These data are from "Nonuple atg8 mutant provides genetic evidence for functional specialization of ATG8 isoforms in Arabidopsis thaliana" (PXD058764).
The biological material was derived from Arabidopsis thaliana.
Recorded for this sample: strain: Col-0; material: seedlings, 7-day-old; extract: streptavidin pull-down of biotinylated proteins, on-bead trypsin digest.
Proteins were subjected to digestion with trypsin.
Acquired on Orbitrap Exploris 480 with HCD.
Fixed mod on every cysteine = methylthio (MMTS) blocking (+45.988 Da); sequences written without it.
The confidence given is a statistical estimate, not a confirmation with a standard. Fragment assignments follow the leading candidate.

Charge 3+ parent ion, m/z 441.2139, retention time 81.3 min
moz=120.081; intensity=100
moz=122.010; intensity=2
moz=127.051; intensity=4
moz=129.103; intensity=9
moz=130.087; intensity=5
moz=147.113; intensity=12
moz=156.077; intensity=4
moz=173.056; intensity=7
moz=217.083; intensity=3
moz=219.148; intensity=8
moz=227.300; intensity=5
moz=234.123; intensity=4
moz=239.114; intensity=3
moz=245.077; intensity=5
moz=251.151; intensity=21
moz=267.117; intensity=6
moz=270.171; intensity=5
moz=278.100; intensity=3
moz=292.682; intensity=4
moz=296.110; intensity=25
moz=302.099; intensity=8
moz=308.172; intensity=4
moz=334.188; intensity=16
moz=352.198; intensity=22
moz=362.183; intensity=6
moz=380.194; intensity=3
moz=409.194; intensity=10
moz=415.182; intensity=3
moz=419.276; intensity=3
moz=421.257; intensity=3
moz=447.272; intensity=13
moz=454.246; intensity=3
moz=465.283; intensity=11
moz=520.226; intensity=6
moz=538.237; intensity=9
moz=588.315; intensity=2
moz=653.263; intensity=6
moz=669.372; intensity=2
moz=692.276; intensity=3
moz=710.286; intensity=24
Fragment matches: imm. F at 120.08, y2 at 296.11, y6 at 710.29, b3 at 352.20, b2 at 251.15, b3-H2O at 334.19, b4-H2O at 447.27, y1 at 147.11, b4 at 465.28, y3 at 409.19, y4 at 538.24, y1-H2O at 129.10, int. GDE at 302.10, int. GD at 173.06, y5 at 653.26, y4-H2O at 520.23, int. DE at 245.08, y1-NH3 at 130.09, y6-H2O at 692.28, int. HT at 239.11, int. GDEL at 415.18, int. DE-CO at 217.08, y2-H2O at 278.10, b6 at 669.37
Putative peptide: LHTLFGDELCK (prob. 0.99)
Calculated monoisotopic mass: 1320.6206 Da | Error: -0.6 ppm | Measured neutral mass: 1320.620 Da | Specificity: one end was not made by the enzyme